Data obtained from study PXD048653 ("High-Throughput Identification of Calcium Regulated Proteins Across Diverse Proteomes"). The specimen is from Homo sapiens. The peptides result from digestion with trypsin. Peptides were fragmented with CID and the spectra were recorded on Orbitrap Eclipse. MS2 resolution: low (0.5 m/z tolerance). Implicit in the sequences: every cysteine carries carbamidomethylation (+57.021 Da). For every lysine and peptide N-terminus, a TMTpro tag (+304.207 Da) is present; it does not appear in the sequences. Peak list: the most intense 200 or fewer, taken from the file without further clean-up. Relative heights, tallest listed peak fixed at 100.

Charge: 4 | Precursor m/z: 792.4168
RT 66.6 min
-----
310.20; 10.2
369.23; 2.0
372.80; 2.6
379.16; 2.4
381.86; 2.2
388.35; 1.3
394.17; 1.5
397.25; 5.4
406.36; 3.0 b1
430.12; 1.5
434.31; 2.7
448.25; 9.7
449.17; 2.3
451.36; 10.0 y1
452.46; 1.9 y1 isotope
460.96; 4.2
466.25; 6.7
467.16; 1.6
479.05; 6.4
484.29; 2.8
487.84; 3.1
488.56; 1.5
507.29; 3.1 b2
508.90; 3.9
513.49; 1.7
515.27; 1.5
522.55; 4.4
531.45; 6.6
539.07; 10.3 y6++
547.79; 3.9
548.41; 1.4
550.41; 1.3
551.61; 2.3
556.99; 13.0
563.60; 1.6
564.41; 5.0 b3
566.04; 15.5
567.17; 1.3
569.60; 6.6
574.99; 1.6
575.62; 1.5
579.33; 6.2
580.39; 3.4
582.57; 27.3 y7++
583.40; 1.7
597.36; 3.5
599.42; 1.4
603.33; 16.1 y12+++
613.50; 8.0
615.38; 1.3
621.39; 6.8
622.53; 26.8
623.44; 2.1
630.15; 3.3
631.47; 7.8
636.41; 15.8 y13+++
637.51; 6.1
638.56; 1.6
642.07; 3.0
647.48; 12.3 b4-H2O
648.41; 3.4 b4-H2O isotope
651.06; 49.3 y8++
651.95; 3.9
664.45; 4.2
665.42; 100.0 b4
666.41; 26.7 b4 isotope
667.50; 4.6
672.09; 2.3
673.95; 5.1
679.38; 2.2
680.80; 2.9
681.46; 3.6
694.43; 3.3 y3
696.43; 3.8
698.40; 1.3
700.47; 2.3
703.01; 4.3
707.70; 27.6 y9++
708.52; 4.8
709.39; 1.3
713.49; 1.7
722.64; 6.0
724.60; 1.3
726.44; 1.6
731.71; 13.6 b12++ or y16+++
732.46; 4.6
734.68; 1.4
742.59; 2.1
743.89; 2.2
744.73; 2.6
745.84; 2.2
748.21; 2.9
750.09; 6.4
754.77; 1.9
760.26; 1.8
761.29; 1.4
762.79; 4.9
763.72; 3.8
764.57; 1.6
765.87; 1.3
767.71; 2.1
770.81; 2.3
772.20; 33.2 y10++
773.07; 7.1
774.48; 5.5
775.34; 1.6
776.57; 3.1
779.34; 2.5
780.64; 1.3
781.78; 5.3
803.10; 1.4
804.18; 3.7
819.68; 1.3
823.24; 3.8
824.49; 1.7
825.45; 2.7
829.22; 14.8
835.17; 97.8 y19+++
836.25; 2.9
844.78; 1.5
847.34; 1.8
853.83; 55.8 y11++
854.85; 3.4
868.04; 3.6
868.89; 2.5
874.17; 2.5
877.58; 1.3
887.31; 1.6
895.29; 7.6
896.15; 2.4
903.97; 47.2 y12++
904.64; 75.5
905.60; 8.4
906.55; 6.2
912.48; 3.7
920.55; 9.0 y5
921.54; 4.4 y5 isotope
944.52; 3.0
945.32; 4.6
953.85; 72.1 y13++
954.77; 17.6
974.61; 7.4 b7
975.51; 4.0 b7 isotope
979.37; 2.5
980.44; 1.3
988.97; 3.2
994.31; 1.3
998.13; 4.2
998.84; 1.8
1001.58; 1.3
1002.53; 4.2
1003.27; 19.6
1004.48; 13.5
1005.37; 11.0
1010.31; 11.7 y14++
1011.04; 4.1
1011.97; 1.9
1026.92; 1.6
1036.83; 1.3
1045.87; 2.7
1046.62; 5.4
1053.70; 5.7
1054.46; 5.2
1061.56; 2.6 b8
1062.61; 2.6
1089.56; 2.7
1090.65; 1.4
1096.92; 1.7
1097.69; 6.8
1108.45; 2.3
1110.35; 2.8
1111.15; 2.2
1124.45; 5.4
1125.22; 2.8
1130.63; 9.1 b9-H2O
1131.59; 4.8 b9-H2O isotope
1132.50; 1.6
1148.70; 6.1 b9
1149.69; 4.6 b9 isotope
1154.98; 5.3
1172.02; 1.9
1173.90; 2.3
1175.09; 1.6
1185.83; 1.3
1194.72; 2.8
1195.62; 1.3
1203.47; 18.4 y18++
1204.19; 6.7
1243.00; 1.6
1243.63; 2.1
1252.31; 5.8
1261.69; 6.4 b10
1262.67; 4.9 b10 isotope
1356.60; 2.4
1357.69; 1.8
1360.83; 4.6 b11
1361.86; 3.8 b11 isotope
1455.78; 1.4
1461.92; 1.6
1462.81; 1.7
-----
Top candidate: TTGTPPDSSLVTYELHSRPEQDK 99%
Molecular formula: C125[13C]14H222N32[15N]4O47; Precursor mass error: -1.8 ppm; Bond coverage: 19 of 22; From protein: Dynactin subunit 2 (DCTN2, Q13561); Protein positions: 195-217; Precursor neutral mass: 3165.638 Da